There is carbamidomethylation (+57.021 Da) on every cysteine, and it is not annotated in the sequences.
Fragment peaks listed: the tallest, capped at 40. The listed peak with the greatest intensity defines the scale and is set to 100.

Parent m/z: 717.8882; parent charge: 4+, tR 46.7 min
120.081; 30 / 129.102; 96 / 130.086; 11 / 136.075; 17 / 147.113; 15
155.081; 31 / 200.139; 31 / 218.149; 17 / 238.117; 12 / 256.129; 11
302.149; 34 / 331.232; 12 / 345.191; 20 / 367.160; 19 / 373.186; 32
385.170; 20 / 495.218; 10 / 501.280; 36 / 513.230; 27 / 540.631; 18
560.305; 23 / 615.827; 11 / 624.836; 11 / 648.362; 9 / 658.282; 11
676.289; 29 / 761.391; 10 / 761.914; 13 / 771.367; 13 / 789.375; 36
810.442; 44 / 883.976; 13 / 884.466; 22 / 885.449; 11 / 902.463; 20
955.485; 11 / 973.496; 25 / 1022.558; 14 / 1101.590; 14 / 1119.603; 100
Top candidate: SSSM[+15.9949]KIPLNKFPGFAKPGTEQYLLAK
Confidence: 0.90
Modifications: oxidation on M4 | Molecular formula: C132H210N32O37S | Intensity explained: 74% | Backbone bonds with an ion: 8 of 25 | Protein: Sorting nexin-9 (SNX9, Q9Y5X1)
Explained peaks: 147.113 [y1+ +K]; 218.149 [y2+ +A]; 331.232 [y3+ +L]; 1022.558 [y9+]; 1119.603 [y10+ +P]; 560.305 [y10++]; 761.914 [y14++]; 810.442 [y15++ +P]; 540.631 [y15+++]; 883.976 [y16++ +F]; 884.466 [b24+++]; 129.102 [y1-H2O+]; 130.086 [y1-NH3+]; 200.139 [y2-H2O+]; 1101.590 [y10-H2O+]; 238.117 [internal PGT-H2O]; 256.129 [internal PGT]; 302.149 [internal FPG]; 373.186 [internal PGFA]; 385.170 [internal PGTE]; 501.280 [internal PGFAK]; 513.230 [internal PGTEQ]; 676.289 [internal PGTEQY]; 120.081 [immonium F]; 136.075 [immonium Y]

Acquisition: The sample was sourced from Homo sapiens. Fragment ions were generated by HCD.